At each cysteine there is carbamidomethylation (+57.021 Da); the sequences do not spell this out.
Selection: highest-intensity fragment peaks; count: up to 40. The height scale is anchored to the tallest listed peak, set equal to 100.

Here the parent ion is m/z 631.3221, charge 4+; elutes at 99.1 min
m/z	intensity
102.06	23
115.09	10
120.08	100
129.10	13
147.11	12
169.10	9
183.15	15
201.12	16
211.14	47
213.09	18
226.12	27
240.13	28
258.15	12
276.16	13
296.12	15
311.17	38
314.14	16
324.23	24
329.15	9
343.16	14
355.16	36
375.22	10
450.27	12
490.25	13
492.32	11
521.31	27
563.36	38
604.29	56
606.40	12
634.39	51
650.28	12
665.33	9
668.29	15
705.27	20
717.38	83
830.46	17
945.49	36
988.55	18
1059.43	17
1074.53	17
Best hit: PLIPAAAPQEPDTFEDIINDVEK
Conf.: high, 99%
Formula: C113H176N26O39
Error: +0.2 ppm
Matched intensity: 89%
From protein: Aromatic-L-amino-acid decarboxylase (DDC, P20711)
Species: Homo sapiens
Observed mass: 2521.259 Da
Fragment assignments: 102.06 immonium E; 120.08 immonium F; 129.10 y1-H2O; 147.11 y1; 169.10 internal-PA; 183.15 a2; 211.14 b2; 213.09 internal-PD; 226.12 internal-PQ; 240.13 internal-PAA; 258.15 y2-H2O; 276.16 y2; 296.12 internal-PDT-H2O; 311.17 internal-PAAA; 314.14 internal-PDT; 324.23 b3; 329.15 internal-NDV; 343.16 internal-IND; 355.16 internal-PQE; 375.22 y3; 490.25 y4; 492.32 b5; 563.36 b6; 604.29 y5; 606.40 a7; 634.39 b7; 668.29 internal-PQEPDT; 705.27 internal-PDTFED; 717.38 y6; 830.46 y7; 945.49 y8; 988.55 b10; 1074.53 y9

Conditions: The sample derives from Homo sapiens. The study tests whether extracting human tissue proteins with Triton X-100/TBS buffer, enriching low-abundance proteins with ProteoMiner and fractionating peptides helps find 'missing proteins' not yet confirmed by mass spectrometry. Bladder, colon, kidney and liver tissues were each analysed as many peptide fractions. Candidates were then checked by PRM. Proteolytic enzyme: trypsin. The peptide ions were fragmented by HCD.